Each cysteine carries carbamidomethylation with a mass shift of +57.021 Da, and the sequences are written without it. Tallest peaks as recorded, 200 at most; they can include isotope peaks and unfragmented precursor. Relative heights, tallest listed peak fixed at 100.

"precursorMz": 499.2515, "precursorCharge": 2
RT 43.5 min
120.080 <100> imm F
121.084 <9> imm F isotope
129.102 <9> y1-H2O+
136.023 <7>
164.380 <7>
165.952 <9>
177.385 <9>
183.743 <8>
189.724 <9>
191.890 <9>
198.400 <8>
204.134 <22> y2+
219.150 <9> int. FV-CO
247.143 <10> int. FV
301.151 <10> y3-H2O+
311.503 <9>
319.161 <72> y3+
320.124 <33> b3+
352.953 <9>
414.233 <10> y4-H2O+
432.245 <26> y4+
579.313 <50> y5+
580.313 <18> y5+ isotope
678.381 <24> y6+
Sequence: DGFVFIN[Deamidated]GK - 98%
Formula: C47H68N10O14
Precursor mass error: -3.2 ppm
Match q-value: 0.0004
Organism: Flavobacterium johnsoniae
Measured neutral mass: 996.488 Da

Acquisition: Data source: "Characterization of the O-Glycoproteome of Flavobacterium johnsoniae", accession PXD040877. Taxon: Flavobacterium johnsoniae UW101. Protein cleavage by trypsin. The experiment used Orbitrap Fusion Lumos as its mass spectrometer.